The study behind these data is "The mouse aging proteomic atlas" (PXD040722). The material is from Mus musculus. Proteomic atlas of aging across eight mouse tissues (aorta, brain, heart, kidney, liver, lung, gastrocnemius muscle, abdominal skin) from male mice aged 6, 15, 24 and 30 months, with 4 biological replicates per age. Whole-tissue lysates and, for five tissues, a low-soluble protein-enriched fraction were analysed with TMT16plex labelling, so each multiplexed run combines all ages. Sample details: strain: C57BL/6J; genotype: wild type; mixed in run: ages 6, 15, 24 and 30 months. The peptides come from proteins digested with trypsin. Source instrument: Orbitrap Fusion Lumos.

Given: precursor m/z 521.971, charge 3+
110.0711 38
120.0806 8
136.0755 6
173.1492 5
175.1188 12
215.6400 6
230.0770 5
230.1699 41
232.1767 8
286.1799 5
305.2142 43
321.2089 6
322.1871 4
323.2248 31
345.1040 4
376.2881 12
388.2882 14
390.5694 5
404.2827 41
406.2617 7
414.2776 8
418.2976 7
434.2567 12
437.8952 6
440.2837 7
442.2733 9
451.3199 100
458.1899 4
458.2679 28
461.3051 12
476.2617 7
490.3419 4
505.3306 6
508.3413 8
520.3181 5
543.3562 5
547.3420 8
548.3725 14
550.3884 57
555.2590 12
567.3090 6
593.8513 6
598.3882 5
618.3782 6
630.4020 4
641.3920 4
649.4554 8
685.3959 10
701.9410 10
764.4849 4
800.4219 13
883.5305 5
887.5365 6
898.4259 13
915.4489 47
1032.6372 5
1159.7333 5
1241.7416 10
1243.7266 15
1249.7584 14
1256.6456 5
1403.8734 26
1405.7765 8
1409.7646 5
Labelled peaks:
y1 +K[TMTpro]	451.3199
y2 +V	550.3884
y3 +V	649.4554
y4 +D	764.4849
b1 +[TMTpro]-H[Oxidation]	458.2679
b2^2 +L	286.1799
b3 +N	685.3959
b4 +D	800.4219
b5 +D	915.4489
b5-NH3	898.4259
a2	543.3562
NDD internal	345.1040
LNDD internal	458.1899
Imm-H	110.0711
cleaved tag	305.2142
Interpretation: [TMTpro]-H[Oxidation]LNDDVVK[TMTpro] (moderate, 75%)
Neutral mass: 1562.891 Da